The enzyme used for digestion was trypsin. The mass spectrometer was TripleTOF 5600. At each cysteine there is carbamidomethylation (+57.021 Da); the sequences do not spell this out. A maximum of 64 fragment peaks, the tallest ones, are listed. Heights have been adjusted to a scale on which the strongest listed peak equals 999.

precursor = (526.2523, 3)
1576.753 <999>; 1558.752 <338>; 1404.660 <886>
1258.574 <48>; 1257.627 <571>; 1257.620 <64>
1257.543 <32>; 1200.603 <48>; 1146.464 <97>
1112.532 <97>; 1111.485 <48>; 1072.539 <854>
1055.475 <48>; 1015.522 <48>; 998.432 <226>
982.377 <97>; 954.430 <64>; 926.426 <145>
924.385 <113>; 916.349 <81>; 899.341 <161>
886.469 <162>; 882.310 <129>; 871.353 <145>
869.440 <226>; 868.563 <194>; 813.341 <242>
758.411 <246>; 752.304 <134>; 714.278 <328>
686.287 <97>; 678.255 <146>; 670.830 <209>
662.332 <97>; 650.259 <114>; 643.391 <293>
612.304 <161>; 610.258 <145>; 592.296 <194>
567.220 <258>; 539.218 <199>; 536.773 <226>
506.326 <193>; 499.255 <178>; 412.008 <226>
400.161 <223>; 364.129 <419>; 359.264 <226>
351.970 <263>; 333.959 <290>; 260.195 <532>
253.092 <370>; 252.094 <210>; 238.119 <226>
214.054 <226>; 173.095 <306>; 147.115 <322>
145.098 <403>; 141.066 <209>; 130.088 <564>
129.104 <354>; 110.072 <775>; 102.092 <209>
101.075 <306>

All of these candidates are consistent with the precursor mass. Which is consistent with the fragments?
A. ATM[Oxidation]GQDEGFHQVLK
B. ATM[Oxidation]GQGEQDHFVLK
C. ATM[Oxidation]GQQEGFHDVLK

Option B.

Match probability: 99%
Ions assigned: 110.072 [immonium H]; 130.088 [y1-NH3]; 145.098 [a2]; 147.115 [y1]; 173.095 [b2]; 253.092 [DH internal]; 260.195 [y2]; 359.264 [y3]; 400.161 [DHF internal]; 499.255 [y8-H2O^2]; 506.326 [y4]; 536.773 [y9^2]; 592.296 [y10-NH3^2]; 643.391 [y5]; 758.411 [y6]; 869.440 [y7-NH3]; 886.469 [y7]; 916.349 [b9-H2O]; 1015.522 [y8]; 1072.539 [y9]; 1200.603 [y10]; 1257.620 [y11]; 1404.660 [y12]